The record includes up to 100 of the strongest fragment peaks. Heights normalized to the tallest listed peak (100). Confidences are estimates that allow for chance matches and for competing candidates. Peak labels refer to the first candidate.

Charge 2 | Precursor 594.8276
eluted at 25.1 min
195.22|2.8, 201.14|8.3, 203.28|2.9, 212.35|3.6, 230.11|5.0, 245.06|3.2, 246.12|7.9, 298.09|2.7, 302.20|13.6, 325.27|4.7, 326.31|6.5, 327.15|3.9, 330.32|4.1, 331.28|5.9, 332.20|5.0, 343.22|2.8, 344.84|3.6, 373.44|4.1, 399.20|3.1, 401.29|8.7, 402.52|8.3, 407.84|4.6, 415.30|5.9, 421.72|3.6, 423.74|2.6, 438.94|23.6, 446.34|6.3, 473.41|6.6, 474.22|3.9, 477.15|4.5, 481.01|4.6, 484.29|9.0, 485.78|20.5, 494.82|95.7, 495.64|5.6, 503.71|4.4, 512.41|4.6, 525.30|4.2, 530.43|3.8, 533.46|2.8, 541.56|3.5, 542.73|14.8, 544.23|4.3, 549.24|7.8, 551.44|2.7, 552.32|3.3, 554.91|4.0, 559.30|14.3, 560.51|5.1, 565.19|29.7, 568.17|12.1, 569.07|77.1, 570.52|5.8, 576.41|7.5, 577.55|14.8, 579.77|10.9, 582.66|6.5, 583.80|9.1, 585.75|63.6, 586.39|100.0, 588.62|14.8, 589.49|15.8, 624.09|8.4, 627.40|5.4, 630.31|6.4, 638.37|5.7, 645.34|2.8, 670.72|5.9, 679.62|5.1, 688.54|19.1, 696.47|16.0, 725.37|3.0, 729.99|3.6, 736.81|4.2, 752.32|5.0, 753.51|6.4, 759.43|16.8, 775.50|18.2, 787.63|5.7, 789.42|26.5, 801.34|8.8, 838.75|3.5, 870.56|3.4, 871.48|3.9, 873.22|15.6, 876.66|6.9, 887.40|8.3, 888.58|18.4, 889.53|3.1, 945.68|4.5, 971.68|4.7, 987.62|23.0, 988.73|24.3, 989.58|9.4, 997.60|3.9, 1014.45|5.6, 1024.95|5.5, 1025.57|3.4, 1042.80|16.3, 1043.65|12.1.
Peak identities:
  201.14 b2
  302.20 b3
  331.28 y3
  494.82 y9^2+
  559.30 b5
  585.75 p-H2O^2+
  630.31 y6
  759.43 y7
  887.40 y8
  1025.57 b10-NH3
Peptide: SLTQEDIAAIK
Estimated confidence: very high, 99%
Modified residues: none
Elemental formula: C51H89N13O19
Backbone bonds with an ion: 5 of 10
From protein: lipoate--protein ligase (B2M23_15620, A0AAC9W3P5)
Stretches of unproven order: S1-L2, D6-A8, A9-K11

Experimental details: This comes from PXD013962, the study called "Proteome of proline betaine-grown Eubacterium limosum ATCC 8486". Sample source (organism): Eubacterium limosum. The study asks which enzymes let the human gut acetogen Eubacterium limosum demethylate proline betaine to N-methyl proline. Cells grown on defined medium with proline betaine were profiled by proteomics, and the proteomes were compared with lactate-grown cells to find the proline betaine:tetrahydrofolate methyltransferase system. Recorded for this sample: strain: ATCC 8486; material: cells; medium: defined medium with 50 mM proline betaine; treatment: growth substrate proline betaine. The proteins had been digested by trypsin. MS/MS acquired on Orbitrap Fusion. Low-resolution MS/MS; allow 0.5 m/z on fragment masses.